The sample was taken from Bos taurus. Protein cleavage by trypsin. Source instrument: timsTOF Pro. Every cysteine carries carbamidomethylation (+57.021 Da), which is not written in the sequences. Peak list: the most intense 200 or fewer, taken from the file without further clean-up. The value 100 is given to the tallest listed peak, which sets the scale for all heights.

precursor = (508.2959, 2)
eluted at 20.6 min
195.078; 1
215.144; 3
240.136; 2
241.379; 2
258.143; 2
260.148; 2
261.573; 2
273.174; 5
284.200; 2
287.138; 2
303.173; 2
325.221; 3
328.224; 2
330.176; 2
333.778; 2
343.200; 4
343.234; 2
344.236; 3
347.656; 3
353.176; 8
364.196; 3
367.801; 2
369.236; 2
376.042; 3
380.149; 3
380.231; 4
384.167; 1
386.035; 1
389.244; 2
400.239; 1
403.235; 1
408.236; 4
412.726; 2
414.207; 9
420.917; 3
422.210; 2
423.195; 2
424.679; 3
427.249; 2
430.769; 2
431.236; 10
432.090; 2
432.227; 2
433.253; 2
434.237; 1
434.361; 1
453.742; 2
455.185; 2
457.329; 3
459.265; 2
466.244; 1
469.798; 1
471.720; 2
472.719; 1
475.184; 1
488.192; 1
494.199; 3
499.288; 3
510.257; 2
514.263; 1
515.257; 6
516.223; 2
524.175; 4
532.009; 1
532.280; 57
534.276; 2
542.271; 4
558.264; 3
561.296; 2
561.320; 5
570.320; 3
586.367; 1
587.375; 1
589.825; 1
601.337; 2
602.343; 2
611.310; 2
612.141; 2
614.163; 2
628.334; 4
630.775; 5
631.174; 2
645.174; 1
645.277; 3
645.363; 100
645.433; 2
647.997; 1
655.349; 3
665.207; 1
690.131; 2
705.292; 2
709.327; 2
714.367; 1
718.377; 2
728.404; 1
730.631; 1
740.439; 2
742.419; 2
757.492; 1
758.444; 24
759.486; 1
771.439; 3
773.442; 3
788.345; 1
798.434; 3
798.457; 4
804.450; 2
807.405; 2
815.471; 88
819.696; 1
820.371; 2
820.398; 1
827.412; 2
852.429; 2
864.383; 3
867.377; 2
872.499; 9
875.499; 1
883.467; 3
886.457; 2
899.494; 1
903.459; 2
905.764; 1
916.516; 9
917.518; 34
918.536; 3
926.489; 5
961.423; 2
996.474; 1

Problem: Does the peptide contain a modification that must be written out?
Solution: No, nothing to report.

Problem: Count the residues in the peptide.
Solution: A total of 10 residues.

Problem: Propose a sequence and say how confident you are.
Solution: VTGIITQGAR
Conf.: 99%

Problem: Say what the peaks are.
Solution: 645.36 y6, 815.47 y8, 532.28 y5, 758.44 y7, 431.24 y4, 916.52 y9, 414.21 y4-NH3, 515.26 y5-NH3, 408.24 y8++, 628.33 y6-NH3, 499.29 precursor-H2O++, 798.43 y8-NH3, 258.14 b3, 740.44 y7-H2O, 240.14 b3-H2O, 303.17 y3, 899.49 y9-NH3, 514.26 y5-H2O

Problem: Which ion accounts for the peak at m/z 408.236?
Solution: Ion: y8++. m/z: 408.236. Corresponds to the last 8 residues (GIITQGAR), charge 2+.

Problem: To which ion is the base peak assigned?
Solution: The peak at m/z 645.363 is assigned to y6, which represents the last 6 residues (ITQGAR), charge 1+.